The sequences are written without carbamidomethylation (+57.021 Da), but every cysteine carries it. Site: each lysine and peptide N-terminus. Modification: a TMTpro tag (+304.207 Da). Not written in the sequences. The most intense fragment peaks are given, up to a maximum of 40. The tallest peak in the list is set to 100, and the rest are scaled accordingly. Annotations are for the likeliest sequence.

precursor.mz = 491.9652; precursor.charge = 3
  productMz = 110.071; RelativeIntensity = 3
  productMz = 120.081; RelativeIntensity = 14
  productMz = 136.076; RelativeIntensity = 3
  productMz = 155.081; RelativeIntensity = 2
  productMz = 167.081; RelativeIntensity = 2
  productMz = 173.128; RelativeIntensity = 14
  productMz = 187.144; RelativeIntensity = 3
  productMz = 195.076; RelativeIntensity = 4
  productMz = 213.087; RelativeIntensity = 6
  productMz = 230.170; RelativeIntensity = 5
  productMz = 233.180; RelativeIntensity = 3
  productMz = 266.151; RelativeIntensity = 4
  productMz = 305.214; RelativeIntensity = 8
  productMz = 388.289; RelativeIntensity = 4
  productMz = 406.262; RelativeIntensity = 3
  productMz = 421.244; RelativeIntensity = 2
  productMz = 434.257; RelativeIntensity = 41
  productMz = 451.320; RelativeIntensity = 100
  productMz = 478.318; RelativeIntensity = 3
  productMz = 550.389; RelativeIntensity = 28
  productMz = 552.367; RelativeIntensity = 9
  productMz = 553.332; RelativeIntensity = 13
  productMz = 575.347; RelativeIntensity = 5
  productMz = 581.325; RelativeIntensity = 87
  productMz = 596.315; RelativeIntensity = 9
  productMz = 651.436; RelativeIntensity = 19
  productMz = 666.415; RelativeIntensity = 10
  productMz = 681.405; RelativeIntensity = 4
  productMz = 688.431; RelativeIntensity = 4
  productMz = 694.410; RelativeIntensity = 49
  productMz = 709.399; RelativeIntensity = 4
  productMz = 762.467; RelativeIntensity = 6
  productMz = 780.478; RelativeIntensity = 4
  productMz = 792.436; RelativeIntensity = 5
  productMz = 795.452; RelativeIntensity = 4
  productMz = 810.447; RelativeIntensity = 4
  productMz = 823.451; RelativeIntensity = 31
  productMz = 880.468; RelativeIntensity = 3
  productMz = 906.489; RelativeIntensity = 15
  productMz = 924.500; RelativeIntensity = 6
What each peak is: y1 451.320; y2 550.389; y3 651.436; y4 780.478; b1 434.257; b2 581.325; b3 694.410; b4 823.451; b5 924.500; y4-18 762.467; b5-18 906.489; a1 406.262; a2 553.332; a3 666.415; a4 795.452; immonium F 120.081; whole tag 305.214
Call: EFLETVK (99%)
Molecular formula: C56[13C]14H114N10[15N]4O19
Theoretical neutral mass: 1472.8736 Da
Mass error: +0.1 ppm
Intensity explained: 81%
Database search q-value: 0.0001

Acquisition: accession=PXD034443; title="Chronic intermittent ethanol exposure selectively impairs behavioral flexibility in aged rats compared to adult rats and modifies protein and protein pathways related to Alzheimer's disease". Organism(s): Rattus norvegicus. Conditions of this sample: material: hippocampus; time: aged (70 weeks old at start); tmt mix: ethanol gavage and water gavage rats; fraction: 3. Proteins were subjected to digestion with trypsin. The experiment used Q Exactive HF as its mass spectrometer.